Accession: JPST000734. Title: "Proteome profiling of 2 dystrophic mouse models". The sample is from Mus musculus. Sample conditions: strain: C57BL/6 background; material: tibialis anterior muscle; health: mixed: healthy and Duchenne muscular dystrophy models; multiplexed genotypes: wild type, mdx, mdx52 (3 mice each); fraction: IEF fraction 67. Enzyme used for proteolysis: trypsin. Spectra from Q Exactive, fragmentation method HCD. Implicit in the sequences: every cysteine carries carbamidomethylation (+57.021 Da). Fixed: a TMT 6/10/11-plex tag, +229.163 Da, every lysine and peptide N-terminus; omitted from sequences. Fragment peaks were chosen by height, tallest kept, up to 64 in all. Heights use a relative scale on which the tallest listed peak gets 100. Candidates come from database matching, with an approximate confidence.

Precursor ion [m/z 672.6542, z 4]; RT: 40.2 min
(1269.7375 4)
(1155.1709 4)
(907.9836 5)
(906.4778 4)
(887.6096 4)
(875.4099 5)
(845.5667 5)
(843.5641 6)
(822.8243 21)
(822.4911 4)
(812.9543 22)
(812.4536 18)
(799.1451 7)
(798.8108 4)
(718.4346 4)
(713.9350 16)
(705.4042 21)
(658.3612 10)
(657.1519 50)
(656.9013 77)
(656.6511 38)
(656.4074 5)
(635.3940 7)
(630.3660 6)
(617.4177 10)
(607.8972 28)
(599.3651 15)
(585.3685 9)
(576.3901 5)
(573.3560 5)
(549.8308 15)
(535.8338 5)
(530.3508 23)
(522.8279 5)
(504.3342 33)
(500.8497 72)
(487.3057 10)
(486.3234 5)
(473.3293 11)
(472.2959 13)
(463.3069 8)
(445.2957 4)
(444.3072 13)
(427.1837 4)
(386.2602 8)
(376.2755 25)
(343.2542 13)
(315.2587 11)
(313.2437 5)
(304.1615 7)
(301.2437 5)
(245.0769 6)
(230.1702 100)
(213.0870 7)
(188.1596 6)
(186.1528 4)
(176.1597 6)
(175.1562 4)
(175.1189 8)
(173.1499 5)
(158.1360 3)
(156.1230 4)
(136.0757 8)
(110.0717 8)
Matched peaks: y1 +K at 376.2755, y2 +P at 473.3293, y3 +G at 530.3508, y4 +K at 887.6096, y4^2 at 444.3072, y5^2 +I at 500.8497, y7^2 +VD at 607.8972, y9^2 +PD at 713.9350, b1 +I at 343.2542, b2 +E at 472.2959, b4 +GE at 658.3612, y8-H2O^2 at 656.4074, y8-NH3^2 at 656.9013, a1 at 315.2587, a4 at 630.3660, p-CH4SO^4 at 656.6511, int(PDVD) at 427.1837, whole tag at 230.1702
Rank 1: IEGEM[Oxidation]KVPDVDIKGPK
Estimated confidence: 0.99
Explained intensity: 53%
Backbone bonds with an ion: 10 of 15
Protein's organism: Mus musculus